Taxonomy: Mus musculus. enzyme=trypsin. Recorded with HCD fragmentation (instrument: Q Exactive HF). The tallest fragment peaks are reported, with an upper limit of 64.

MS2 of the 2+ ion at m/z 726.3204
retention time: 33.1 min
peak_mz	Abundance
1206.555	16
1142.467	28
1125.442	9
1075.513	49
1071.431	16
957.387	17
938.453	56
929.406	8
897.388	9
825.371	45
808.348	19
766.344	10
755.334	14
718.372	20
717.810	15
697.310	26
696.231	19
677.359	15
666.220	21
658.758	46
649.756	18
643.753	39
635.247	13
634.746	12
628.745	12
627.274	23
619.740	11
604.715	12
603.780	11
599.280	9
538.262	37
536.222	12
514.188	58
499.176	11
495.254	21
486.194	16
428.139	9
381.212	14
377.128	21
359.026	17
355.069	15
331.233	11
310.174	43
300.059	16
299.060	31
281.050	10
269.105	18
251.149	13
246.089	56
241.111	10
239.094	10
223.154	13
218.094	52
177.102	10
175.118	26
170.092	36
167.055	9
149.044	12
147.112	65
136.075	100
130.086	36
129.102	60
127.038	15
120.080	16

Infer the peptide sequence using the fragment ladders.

The precursor has m/z 726.3204 and charge 2+, which gives a neutral mass of 1450.626 Da.

Take water plus a proton (19.018) as the start and read the y series from the C-terminus:
y1 147.112: +128.094 = K
y2 310.174: +163.062 = Y
y3 381.212: +71.038 = A
y4 495.254: +114.042 = N
y6 697.310: +202.056 = possibly D + S (order not shown)
y7 825.371: +128.061 = Q
y8 938.453: +113.082 = L/I
y9 1075.513: +137.060 = H
y10 1206.555: +131.042 = M
Delta mass, final y ion to intact peptide (MH+): 245.08 = possibly M + N (order not shown)

b ladder (N-terminus first), start = proton (1.007):
b2 246.089: +245.082 = possibly M + N (order not shown)
b3 377.128: +131.039 = M
b4 514.188: +137.060 = H
b5 627.274: +113.086 = L/I
b6 755.334: +128.060 = Q
b8 957.387: +202.053 = possibly D + S (order not shown)
b9 1071.431: +114.044 = N
b10 1142.467: +71.036 = A
MH+ minus water minus the last b ion: 291.16 = possibly K + Y (order not shown)

What the steps support is [245.082 Da]MHLQ[202.053 Da]NAYK; they leave the rest open. Each L may be isoleucine.

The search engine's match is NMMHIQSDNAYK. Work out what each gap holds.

NM weighs 245.083, for the gap of 245.082.
SD weighs 202.059, for the gap of 202.053.
The peptide's calculated mass is 1450.633 Da.

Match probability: 0.99
Explained peaks: 147.112 -> y1, 310.174 -> y2, 381.212 -> y3, 495.254 -> y4, 697.310 -> y6, 825.371 -> y7, 938.453 -> y8, 1075.513 -> y9, 538.262 -> y9^2, 1206.555 -> y10, 603.780 -> y10^2, 246.089 -> b2, 377.128 -> b3, 514.188 -> b4, 627.274 -> b5, 755.334 -> b6, 957.387 -> b8, 1071.431 -> b9, 536.222 -> b9^2, 1142.467 -> b10, 129.102 -> y1-H2O, 130.086 -> y1-NH3, 808.348 -> y7-NH3, 1125.442 -> b10-NH3, 218.094 -> a2, 486.194 -> a4, 599.280 -> a5, 717.810 -> parent-NH3^2, 223.154 -> internal-HI-CO, 241.111 -> internal-MH-CO, 251.149 -> internal-HI, 269.105 -> internal-MH, 136.075 -> imm. Y